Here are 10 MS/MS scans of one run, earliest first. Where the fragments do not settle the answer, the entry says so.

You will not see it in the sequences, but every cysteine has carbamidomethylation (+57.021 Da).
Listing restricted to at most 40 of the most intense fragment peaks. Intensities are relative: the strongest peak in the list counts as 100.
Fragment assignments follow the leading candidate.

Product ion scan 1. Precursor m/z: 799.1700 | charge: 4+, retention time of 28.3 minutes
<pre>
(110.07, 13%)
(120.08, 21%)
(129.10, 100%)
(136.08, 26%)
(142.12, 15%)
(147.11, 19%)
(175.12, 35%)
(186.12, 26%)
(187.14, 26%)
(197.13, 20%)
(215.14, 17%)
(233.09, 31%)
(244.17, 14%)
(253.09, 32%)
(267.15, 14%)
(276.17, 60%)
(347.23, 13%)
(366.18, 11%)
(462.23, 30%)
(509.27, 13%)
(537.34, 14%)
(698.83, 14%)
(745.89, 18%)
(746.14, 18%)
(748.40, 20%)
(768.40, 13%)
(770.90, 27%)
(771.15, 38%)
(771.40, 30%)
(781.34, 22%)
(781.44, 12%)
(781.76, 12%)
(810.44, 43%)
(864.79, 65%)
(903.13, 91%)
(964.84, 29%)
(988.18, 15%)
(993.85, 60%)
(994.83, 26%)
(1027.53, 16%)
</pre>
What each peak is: imm. Y (136.08) | y1 (175.12) | int GK (186.12) | a2 (187.14) | b2-H2O (197.13) | b2 (215.14) | y2 (276.17) | y4 (462.23) | y21+++ (748.40) | y29++++ (770.90) | y29++++ 13C (771.15) | y29++++ 13C2 (771.40) | y23+++ (810.44) | y24+++ (864.79) | y25+++ (903.13) | y27+++ (964.84) | y28+++ (993.85) | y29+++ (1027.53)
Possible sequences: {"ITSGKDYSVSANSRIVIVTAGARQQEGETR": "90%"}
Error: +0.7 ppm; Source protein: L-lactate dehydrogenase C chain (LDHC, P07864); Stretches of unproven order: G4-K5, S8-V9, S10-E26, G27-E28

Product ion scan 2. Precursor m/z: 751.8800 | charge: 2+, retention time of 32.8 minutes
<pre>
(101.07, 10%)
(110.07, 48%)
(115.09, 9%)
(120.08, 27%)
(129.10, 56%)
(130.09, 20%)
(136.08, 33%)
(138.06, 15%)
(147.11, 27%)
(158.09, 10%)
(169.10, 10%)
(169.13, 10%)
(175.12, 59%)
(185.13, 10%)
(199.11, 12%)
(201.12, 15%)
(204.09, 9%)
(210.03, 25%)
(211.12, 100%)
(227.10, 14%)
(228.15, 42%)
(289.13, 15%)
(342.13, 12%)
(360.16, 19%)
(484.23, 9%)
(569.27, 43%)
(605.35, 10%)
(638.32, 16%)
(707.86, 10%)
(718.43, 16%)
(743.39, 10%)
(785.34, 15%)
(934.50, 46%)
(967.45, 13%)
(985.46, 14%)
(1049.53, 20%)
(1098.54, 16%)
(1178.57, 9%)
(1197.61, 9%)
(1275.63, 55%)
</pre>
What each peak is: y1-NH3 (158.09) | y1 (175.12) | int PE-CO (199.11) | int LS (201.12) | b2-NH3 (211.12) | int PE (227.10) | b2 (228.15) | y2-NH3 (289.13) | int PED (342.13) | b9-H2O++ (484.23) | b5 (569.27) | y5 (605.35) | y11++ (638.32) | y12-NH3++ (707.86) | y6 (718.43) | b7 (785.34) | y8 (934.50) | b9-H2O (967.45) | b9 (985.46) | y9 (1049.53) | b10 (1098.54) | y10 (1178.57) | b11 (1197.61) | y11 (1275.63)
Possible sequences: {"ARPEDSELSIVMR": "90%"}
Error: -6.9 ppm; Source protein: Dynein axonemal heavy chain 8 (DNAH8, Q96JB1); Stretches of unproven order: A1-R2, S6-E7

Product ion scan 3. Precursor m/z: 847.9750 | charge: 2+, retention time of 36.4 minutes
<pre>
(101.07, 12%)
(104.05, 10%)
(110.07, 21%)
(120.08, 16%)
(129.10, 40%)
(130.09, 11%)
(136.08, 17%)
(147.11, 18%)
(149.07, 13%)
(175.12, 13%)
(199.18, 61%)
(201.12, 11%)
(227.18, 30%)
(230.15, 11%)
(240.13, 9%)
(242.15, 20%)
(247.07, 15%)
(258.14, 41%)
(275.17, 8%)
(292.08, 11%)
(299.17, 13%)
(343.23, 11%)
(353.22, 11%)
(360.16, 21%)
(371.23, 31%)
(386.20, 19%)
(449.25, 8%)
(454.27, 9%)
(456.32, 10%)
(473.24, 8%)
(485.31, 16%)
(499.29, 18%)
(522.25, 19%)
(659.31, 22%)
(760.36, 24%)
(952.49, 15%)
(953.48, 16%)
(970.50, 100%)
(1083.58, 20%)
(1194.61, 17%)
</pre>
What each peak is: imm. Q (101.07) | imm. H (110.07) | y1-H2O (129.10) | y1-NH3 (130.09) | y1 (147.11) | a2 (199.18) | int IS (201.12) | b2 (227.18) | int ISG-H2O (240.13) | int IQ (242.15) | int ISG (258.14) | int GIQ (299.17) | a4 (343.23) | b4-H2O (353.22) | b4 (371.23) | int SGIQ (386.20) | int PLTH (449.25) | y5 (522.25) | y6 (659.31) | y7 (760.36) | y9-H2O (952.49) | y9-NH3 (953.48) | y9 (970.50) | y10 (1083.58) | y11-NH3 (1194.61)
Possible sequences: {"LISGIQLPLTHSSSNK": "99%"}
Error: -0.5 ppm; Source protein: 1-phosphatidylinositol 4,5-bisphosphate phosphodiesterase zeta-1 (PLCZ1, Q86YW0); Stretches of unproven order: S3-G4, I5-Q6, P8-L9, S12-N15

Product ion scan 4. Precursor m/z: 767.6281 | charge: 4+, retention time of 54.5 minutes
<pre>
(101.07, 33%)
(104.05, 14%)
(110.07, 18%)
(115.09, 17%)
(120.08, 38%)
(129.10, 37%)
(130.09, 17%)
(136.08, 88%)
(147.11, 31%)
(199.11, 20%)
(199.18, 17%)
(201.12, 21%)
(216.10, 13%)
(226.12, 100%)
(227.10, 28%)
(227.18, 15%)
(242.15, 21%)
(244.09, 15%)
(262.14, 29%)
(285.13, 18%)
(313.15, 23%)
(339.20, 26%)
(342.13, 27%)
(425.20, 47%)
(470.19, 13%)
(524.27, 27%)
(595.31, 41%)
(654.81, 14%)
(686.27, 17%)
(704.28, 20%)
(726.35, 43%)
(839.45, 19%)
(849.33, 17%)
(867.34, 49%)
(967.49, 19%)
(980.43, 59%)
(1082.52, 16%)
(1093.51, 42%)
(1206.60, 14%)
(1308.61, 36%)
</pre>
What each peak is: imm. Q (101.07) | imm. M (104.05) | imm. H (110.07) | imm. F (120.08) | y1-H2O (129.10) | y1-NH3 (130.09) | imm. Y (136.08) | y1 (147.11) | int PE-CO (199.11) | int IL-CO (199.18) | int QS (216.10) | int PQ (226.12) | int PE (227.10) | int IL (227.18) | int LQ (242.15) | int DGA (244.09) | y2 (262.14) | b2 (285.13) | int QSP (313.15) | int PQL (339.20) | int PED (342.13) | y3 (425.20) | int PEDGA (470.19) | y4 (524.27) | y5 (595.31) | y12++ (654.81) | b6-H2O (686.27) | b6 (704.28) | y6 (726.35) | b7-H2O (849.33) | b7 (867.34) | y9 (967.49) | b8 (980.43) | y10 (1082.52) | b9 (1093.51) | b10 (1206.60) | y12 (1308.61)
Possible sequences: {"FHGTCTYILLQSPQLPEDGALMAVYDK": "99%"}
Error: +0.1 ppm; Source protein: Mucin-6 (MUC6, Q6W4X9); Stretches of unproven order: F1-H2, G3-T6, Q11-L15, P16-E17, G19-L21

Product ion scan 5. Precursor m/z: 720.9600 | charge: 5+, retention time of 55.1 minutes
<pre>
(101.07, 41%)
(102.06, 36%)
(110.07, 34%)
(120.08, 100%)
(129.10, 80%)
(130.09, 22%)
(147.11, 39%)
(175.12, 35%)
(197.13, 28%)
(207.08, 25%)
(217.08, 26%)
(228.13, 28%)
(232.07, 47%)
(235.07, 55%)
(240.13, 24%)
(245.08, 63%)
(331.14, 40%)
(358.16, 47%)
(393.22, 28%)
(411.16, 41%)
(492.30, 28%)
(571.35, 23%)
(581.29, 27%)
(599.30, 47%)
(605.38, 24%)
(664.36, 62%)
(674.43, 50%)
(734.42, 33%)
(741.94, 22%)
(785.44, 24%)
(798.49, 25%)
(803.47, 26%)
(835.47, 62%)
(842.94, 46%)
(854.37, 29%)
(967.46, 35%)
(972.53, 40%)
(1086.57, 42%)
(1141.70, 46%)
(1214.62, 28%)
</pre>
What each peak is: imm. Q (101.07) | imm. E (102.06) | imm. H (110.07) | imm. F (120.08) | y1 (175.12) | int TD (217.08) | b2 (232.07) | int DE (245.08) | b3 (331.14) | int Q[+0.9840]ID (358.16) | y3 (393.22) | y4 (492.30) | b5 (581.29) | y10-NH3++ (599.30) | y5 (605.38) | y11++ (664.36) | y6 (734.42) | y7 (835.47) | y14++ (842.94) | b9 (967.46) | y8 (972.53) | y9 (1086.57) | y10 (1214.62)
Possible sequences: {"ACVIHGTDLKDFTSEQ[+0.9840]IDEILQNHTEIVFAR": "50%", "ACVIHGTDLKDFTSEQIDEILQNHTEIVFAR with an M+1 precursor": "45%"}
The extra dalton could be deamidation or an isotope peak.
Source protein: Sodium/potassium-transporting ATPase subunit alpha-3 (ATP1A3, P13637)

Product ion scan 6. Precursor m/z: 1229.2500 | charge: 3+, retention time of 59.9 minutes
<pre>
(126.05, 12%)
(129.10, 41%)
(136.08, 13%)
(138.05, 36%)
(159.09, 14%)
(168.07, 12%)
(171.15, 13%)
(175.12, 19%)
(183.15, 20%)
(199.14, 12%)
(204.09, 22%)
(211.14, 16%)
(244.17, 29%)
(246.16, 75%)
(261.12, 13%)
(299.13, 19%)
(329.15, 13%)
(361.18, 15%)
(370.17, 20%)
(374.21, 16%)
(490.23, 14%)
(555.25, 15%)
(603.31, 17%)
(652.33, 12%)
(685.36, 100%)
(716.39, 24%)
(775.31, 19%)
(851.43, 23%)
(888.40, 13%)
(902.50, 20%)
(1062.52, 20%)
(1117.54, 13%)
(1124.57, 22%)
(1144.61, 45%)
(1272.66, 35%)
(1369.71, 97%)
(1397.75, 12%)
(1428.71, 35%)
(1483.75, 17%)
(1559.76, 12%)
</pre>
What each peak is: imm. W (159.09) | y1 (175.12) | int PL-CO (183.15) | int PL (211.14) | y2 (246.16) | int PSN (299.13) | y3 (361.18) | int PSNA (370.17) | y4 (490.23) | int PSNAAN (555.25) | y5 (603.31) | y12++ (685.36) | y6 (716.39) | y8 (902.50) | y9 (1062.52) | b10 (1117.54) | y11 (1272.66) | y12 (1369.71) | y13 (1483.75)
Possible sequences: {"TKPGCSMLEIWDVEDPSNAANPPLCSVLLEDAR with an M+1 precursor": "80%", "TKPGCSMLEIWDVEDPSN[+0.9840]AANPPLCSVLLEDAR": "5%"}
The extra dalton could be deamidation or an isotope peak.
Source protein: Probable C-mannosyltransferase DPY19L2 (DPY19L2, Q6NUT2)

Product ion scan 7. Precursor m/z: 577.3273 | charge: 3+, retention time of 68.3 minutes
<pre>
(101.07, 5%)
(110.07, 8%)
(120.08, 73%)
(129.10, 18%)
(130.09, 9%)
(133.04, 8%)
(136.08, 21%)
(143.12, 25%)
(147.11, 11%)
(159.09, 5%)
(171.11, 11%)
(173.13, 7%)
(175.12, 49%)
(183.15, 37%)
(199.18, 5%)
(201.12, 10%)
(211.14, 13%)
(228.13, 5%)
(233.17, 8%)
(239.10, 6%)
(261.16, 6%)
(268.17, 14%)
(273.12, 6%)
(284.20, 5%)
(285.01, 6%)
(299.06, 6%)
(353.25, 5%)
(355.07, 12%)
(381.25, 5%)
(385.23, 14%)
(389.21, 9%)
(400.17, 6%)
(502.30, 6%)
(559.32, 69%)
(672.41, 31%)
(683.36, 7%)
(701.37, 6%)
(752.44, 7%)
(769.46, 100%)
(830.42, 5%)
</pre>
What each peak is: imm. F (120.08) | imm. C(cam) (133.04) | a2 (143.12) | b2 (171.11) | int SL-CO (173.13) | y1 (175.12) | int IP-CO (183.15) | int SL (201.12) | int IP (211.14) | b3 (228.13) | int LF-CO (233.17) | int LF (261.16) | int PLG (268.17) | y2-NH3 (273.12) | int LGL (284.20) | int IPLG (381.25) | y7++ (385.23) | y3 (389.21) | y4 (502.30) | y5 (559.32) | y6 (672.41) | b7-H2O (683.36) | b7 (701.37) | y7-NH3 (752.44) | y7 (769.46) | b8-H2O (830.42)
Possible sequences: {"GLGCSLLFIPLGLVDR": "99%"}
Error: +0.2 ppm; Source protein: Dol-P-Man:Man(7)GlcNAc(2)-PP-Dol alpha-1,6-mannosyltransferase (ALG12, Q9BV10); Stretches of unproven order: G1-L2, C4-L7, F8-I9, V14-D15

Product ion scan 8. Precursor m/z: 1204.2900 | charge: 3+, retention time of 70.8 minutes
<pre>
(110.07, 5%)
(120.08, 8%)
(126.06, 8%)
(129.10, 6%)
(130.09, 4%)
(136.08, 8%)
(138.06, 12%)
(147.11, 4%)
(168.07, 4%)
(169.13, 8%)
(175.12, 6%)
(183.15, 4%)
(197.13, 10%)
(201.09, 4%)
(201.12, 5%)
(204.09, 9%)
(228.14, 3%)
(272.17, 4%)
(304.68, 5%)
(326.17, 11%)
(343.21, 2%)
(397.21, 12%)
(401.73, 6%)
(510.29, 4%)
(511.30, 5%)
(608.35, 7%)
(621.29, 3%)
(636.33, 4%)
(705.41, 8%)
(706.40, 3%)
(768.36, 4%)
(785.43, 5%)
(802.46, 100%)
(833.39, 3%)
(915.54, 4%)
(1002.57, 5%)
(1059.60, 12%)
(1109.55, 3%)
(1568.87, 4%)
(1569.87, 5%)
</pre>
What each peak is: imm. F (120.08) | imm. Y (136.08) | int VP-CO (169.13) | y1 (175.12) | int VP (197.13) | b2 (201.09) | int VT (201.12) | y2 (272.17) | y6++ (304.68) | int PVE (326.17) | y3 (343.21) | int PVEA (397.21) | y8++ (401.73) | int PVEAL (510.29) | y5 (511.30) | y6 (608.35) | b6 (621.29) | y7 (705.41) | b7 (768.36) | y8-NH3 (785.43) | y8 (802.46) | y9 (915.54) | y10 (1002.57) | y11 (1059.60) | y16 (1568.87) | y16 13C (1569.87)
Possible sequences: {"AEVTGYFPLGTWYDLQTVPVEALGSLPPPPAAPR with an M+1 precursor": "55%", "AEVTGYFPLGTWYDLQ[+0.9840]TVPVEALGSLPPPPAAPR": "35%"}
The extra dalton could be deamidation or an isotope peak.
Source protein: Lysosomal alpha-glucosidase (GAA, P10253)

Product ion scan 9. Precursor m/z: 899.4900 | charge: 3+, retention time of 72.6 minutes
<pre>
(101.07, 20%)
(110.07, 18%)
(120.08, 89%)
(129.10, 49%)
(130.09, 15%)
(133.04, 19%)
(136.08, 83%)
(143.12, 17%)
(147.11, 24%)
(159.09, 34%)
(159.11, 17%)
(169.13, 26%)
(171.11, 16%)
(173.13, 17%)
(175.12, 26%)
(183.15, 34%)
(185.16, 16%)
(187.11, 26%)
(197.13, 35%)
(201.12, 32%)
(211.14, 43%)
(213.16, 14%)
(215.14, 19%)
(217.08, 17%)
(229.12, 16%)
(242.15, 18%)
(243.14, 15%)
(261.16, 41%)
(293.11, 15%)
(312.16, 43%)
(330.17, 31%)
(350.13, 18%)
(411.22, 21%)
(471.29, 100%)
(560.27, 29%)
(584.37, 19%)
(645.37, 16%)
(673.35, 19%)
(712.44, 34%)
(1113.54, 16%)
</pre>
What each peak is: y1-H2O (129.10) | y1-NH3 (130.09) | imm. C(cam) (133.04) | imm. Y (136.08) | int GI-CO (143.12) | y1 (147.11) | imm. W (159.09) | int PV-CO (169.13) | int GI (171.11) | int SL-CO (173.13) | int LP-CO (183.15) | int LV-CO (185.16) | y2-NH3 (187.11) | int PV (197.13) | int SL (201.12) | int LP (211.14) | int LV (213.16) | b2 (217.08) | int GAL (242.15) | y3 (261.16) | int YE (293.11) | b3-H2O (312.16) | b3 (330.17) | int YEG (350.13) | b4-H2O (411.22) | y5 (471.29) | int PIYEG (560.27) | y6 (584.37) | int PIYEGI (673.35) | y8 (712.44)
Possible sequences: {"ESLVLPIYEGIPVLNCWGALPLGGK with an M+1 precursor": "90%"}
Source protein: Actin-related protein 10 (ACTR10, Q9NZ32); Stretches of unproven order: E1-S2, V4-W17, G18-A19, P21-L22

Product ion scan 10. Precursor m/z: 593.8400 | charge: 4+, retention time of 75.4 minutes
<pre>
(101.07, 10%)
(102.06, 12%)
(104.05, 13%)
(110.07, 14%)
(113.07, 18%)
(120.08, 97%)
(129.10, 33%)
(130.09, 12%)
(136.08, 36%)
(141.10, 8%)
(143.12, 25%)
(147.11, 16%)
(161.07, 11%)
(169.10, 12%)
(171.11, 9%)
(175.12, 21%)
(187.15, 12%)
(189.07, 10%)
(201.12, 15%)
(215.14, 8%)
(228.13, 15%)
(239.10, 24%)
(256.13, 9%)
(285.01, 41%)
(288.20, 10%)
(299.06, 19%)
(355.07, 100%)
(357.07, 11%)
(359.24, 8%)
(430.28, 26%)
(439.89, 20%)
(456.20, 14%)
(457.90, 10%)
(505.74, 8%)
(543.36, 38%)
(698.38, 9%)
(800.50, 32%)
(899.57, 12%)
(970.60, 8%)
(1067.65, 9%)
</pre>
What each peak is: imm. M (104.05) | imm. F (120.08) | a2 (161.07) | y1 (175.12) | b2 (189.07) | int GAV (228.13) | int SPA (256.13) | y2 (288.20) | y3 (359.24) | y4 (430.28) | y5 (543.36) | y8 (800.50) | y9 (899.57) | y10 (970.60) | y11 (1067.65)
Possible sequences: {"GMLTGVIAGAVFTSPAVGSILAAIR": "90%"}
Error: +0.5 ppm; Source protein: Triokinase/FMN cyclase (TKFC, Q3LXA3); Stretches of unproven order: G1-M2, L3-S14, G18-I20

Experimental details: The origin of the sample is Homo sapiens. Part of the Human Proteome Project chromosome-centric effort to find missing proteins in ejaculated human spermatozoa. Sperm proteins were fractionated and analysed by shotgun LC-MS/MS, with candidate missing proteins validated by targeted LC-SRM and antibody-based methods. Recorded for this sample: material: ejaculated spermatozoa. Digested with trypsin. Fragmentation mode: HCD.